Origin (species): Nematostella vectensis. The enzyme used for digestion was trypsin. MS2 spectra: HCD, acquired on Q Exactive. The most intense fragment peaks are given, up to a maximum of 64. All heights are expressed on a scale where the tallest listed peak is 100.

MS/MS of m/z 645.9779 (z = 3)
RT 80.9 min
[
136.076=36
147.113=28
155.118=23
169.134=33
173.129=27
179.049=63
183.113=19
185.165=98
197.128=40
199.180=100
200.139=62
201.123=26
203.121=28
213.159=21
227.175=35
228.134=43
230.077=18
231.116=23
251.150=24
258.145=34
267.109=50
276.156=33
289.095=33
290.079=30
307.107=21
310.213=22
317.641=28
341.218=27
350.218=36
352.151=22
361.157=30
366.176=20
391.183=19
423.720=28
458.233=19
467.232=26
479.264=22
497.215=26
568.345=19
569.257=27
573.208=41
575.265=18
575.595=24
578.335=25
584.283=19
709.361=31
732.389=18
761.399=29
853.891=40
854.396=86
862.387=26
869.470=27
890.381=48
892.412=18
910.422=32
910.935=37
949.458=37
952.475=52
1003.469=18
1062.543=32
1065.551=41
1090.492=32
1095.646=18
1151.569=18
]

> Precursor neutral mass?
1934.912 Da, which is the difference m/z − 1.00728 multiplied by 3.

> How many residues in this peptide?
It has 16 residues.

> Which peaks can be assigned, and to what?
[(185.165, "a2"), (179.049, "y1"), (890.381, "y7"), (573.208, "y4"), (350.218, "b3"), (258.145, "internal-SLG"), (289.095, "y2-H2O"), (1090.492, "y9"), (910.422, "y15-NH3++"), (709.361, "b6"), (290.079, "y2-NH3"), (423.720, "b7++"), (467.232, "b8++"), (862.387, "y14++"), (497.215, "internal-HEVM"), (578.335, "b5"), (575.595, "y14+++ 13C"), (479.264, "b4"), (307.107, "y2"), (213.159, "b2"), (366.176, "internal-HEV"), (458.233, "b8-H2O++"), (575.265, "y14+++"), (1003.469, "y8")]

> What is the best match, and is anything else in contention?
VIHEVMHSLGFLHEQC(+57.02) (almost certain)